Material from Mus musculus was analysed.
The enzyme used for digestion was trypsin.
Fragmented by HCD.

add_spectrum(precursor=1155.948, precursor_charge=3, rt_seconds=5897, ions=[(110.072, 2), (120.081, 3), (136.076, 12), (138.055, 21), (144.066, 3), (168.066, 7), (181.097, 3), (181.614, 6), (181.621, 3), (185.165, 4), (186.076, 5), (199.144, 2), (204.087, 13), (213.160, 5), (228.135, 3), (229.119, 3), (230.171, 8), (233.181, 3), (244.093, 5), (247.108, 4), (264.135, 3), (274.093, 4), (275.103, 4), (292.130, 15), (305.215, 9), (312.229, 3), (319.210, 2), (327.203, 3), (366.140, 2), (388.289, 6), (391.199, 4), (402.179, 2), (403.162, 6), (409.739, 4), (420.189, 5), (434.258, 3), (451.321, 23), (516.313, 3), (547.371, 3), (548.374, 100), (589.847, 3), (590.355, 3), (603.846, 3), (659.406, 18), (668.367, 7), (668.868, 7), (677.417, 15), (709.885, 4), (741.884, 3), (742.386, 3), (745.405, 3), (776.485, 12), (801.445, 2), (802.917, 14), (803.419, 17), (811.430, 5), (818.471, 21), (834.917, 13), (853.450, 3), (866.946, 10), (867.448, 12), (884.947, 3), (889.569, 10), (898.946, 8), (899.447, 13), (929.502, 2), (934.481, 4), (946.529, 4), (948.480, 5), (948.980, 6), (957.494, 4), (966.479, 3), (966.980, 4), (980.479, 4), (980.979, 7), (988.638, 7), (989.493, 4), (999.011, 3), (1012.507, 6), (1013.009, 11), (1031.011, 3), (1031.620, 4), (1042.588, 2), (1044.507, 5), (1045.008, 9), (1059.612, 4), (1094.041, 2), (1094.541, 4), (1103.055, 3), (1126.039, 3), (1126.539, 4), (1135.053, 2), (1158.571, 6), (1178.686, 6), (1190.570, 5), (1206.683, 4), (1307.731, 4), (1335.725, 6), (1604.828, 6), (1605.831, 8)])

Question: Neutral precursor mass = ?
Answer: Take the m/z, subtract 1.00728, multiply what remains by 3, and you get 3464.822 Da.

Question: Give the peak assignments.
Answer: 451.321 = y1 | 548.374 = y2 | 677.417 = y3 | 776.485 = y4 | 889.569 = y5 | 988.638 = y6 | 434.258 = b1 | 590.355 = b2 | 818.471 = b4 | 409.739 = b4++ | 946.529 = b5 | 1059.612 = b6 | 1206.683 = b7 | 603.846 = b7++ | 1335.725 = b8 | 668.367 = b8++ | 741.884 = b9++ | 834.917 = b11++ | 898.946 = b12++ | 980.479 = b13++ | 1044.507 = b14++ | 1126.039 = b15++ | 659.406 = y3-H2O | 801.445 = b4-NH3 | 929.502 = b5-NH3 | 1042.588 = b6-NH3 | 1604.828 = b11-CH4SO | 1031.620 = a6 | 1178.686 = a7 | 1307.731 = a8 | 185.165 = int(VL-CO) | 199.144 = int(VV) | 213.160 = int(VL) | 228.135 = int(QV) | 229.119 = int(LD) | 244.093 = int(DQ) | 264.135 = int(QY-CO) | 292.130 = int(QY) | 312.229 = int(VVL) | 327.203 = int(QVV) | 391.199 = int(YQV) | 420.189 = int(QYQ) | 120.081 = immonium F | 136.076 = immonium Y | 305.215 = tag ion | 668.868 = b8++ 13C | 742.386 = b9++ 13C | 899.447 = b12++ 13C | 980.979 = b13++ 13C | 1045.008 = b14++ 13C | 1126.539 = b15++ 13C | 1605.831 = b11-CH4SO 13C

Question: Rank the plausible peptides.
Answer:
1) [TMTpro]-ERLDQLFEM[Oxidation]ADQYQYQVVLVEPK[TMTpro] - 0.99

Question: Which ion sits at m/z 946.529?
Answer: Peak m/z 946.529 -> b5: the first 5 residues (ERLDQ), charge 1+.

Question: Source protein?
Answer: 2',3'-cyclic-nucleotide 3'-phosphodiesterase (Cnp, P16330), residues 128 to 150.